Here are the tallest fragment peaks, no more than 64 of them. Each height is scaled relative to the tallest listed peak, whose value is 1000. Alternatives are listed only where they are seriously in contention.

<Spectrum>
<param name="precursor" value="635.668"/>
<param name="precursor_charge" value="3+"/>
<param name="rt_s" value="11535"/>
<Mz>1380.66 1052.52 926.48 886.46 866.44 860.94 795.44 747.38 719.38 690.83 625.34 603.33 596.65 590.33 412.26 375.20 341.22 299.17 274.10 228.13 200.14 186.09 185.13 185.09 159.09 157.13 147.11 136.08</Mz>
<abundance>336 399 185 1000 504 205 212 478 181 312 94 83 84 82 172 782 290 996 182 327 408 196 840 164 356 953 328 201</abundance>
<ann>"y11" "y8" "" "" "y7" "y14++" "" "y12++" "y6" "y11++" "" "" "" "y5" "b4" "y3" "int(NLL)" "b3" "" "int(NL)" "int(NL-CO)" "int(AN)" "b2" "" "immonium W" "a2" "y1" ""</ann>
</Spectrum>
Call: LANLLAEQWFESKPMK, 0.99
PTMs: none
Elemental formula: C88H137N21O24S
Cleavages seen: 10 of 15
Neutral mass: 1903.982 Da

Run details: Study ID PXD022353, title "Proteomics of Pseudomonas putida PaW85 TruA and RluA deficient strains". Species of origin: Pseudomonas putida KT2440. The study asks how loss of the tRNA pseudouridine synthases TruA or RluA changes the proteome of Pseudomonas putida, in relation to an elevated mutation frequency. Wild-type, truA deletion and rluA deletion strains were grown in three independent cultures each to mid-log phase and compared by label-free whole-cell proteomics. The sample: strain: PaW85 (KT2440 isogenic); material: whole cells; genotype: rluA deletion; medium: M9 glucose + casamino acids; time: mid-log phase. Enzymatic digestion was performed using trypsin. Spectra from LTQ Orbitrap XL.